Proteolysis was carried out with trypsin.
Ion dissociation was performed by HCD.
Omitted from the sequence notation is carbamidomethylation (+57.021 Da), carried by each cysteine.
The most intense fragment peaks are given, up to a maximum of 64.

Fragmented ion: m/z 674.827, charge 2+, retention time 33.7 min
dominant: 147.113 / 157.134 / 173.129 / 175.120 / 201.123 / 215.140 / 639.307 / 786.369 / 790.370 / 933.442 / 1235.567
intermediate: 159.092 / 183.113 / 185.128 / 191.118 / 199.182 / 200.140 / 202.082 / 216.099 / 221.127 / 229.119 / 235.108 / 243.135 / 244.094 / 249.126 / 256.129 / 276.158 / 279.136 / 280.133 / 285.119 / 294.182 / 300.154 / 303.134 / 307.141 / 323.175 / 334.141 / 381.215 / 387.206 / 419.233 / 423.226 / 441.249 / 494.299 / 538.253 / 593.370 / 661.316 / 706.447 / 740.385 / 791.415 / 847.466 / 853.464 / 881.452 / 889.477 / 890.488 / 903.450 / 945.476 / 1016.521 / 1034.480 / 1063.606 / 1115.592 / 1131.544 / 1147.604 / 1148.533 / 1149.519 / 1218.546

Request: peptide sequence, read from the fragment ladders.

The precursor ion (m/z 674.827, charge 2+) has a neutral mass of 1347.639 Da.

y ions read from the C-terminal end; the starting point is water plus a proton (19.018):
y1 147.113: +128.095 = K
y2 276.158: +129.045 = E
y3 423.226: +147.068 = F
y4 538.253: +115.027 = D
y5 639.307: +101.054 = T
y6 786.369: +147.062 = F
y7 933.442: +147.073 = F
y8 1034.480: +101.038 = T
y9 1148.533: +114.053 = N
y10 1235.567: +87.034 = S
Last y -> MH+ (whole peptide): 113.08 = L/I

We match the spectrum to ISNTFFTDFEK, calculated mass 1347.635 Da. Caveat: nothing in these steps tells L from I.

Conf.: 0.99
Peak annotations: [(147.113, "y1"), (173.129, "a2"), (183.113, "b2-H2O"), (201.123, "b2"), (276.158, "y2"), (285.119, "internal SNT-H2O"), (303.134, "internal SNT"), (423.226, "y3"), (538.253, "y4"), (639.307, "y5"), (786.369, "y6"), (933.442, "y7"), (1034.480, "y8"), (1148.533, "y9"), (1218.546, "y10-NH3"), (1235.567, "y10")]